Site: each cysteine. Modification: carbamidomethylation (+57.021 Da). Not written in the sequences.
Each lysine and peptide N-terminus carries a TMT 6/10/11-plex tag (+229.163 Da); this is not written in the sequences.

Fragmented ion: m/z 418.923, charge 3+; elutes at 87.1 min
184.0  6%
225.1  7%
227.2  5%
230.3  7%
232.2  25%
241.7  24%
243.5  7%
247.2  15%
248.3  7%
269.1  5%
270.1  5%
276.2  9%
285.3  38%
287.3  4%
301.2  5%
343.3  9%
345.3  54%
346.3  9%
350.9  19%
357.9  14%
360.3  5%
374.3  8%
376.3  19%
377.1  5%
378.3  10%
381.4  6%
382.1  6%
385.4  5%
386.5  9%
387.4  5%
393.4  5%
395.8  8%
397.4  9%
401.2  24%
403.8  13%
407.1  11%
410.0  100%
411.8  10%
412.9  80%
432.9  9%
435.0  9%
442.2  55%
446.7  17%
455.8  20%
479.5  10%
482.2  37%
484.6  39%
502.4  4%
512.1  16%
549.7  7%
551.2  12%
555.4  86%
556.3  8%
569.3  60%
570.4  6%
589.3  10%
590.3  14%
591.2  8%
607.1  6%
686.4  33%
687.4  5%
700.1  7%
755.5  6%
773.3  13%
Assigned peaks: y2+ 232.2, y3+ 345.3, y4+ 482.2, y4++ 241.7, y5+ 569.3, y5++ 285.3, y6+ 700.1, y6++ 350.9, y7++ 407.1, b1+ 343.3, b2+ 442.2, b3+ 555.4, b4+ 686.4, b5+ 773.3, b6++ 455.8, b5-H2O+ 755.5, b5-H2O++ 378.3, parent-H2O+++ 412.9, b3+ isotope 556.3, y5+ isotope 570.4, b4+ isotope 687.4
Peptide call: LVLMSHLGR, 99%
Elemental formula: C53[13C]4H100N15[15N]O13S | Theoretical neutral mass: 1253.7481 Da | Matched intensity: 55% | Bonds covered: 7 of 8 | Stretches of unproven order: G8-R9

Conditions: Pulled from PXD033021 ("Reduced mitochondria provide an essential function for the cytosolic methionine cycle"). organism=Paratrimastix pyriformis. The sample: material: cells; tmt channels: differential centrifugation subcellular fractions (LOPIT). Proteolytic enzyme: trypsin. Instrument: Orbitrap Fusion (fragmentation by CID). Low-resolution MS/MS; allow 0.5 m/z on fragment masses.